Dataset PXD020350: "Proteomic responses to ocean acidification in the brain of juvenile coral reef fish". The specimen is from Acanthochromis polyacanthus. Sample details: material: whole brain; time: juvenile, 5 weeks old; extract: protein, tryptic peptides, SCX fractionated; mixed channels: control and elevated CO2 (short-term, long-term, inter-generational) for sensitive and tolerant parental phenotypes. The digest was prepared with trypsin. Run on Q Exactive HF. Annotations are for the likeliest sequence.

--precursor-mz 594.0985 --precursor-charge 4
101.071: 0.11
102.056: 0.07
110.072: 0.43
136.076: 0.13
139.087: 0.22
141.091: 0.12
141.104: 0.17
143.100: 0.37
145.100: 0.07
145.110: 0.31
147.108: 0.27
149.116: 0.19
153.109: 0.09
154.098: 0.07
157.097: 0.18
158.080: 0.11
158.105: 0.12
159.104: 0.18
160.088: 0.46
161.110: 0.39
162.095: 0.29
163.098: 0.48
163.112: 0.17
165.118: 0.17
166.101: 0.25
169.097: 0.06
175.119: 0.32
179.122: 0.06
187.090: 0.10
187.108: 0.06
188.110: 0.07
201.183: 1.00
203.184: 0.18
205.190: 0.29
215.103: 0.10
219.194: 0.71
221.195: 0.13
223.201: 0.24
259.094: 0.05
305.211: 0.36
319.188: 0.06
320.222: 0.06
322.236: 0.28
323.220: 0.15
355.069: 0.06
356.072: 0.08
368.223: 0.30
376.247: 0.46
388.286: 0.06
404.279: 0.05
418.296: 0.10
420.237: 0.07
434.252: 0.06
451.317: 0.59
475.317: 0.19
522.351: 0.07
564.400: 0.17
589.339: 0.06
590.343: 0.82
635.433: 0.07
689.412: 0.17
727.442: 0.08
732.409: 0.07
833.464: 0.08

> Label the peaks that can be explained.
451.32	y1
564.40	y2
635.43	y3
727.44	y8²⁺
376.25	b1
475.32	b2
590.34	b3
689.41	b4
833.46	b6
305.21	tag ion

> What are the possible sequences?
[+304.2054]-AVDVSGSPSK[+304.2054]DSAIK[+304.2054], probability 99%

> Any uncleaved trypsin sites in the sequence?
1, C-terminal to K10.

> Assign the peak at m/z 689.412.
Assignment for m/z 689.412: b4, i.e. the first 4 residues (AVDV), charge 1+.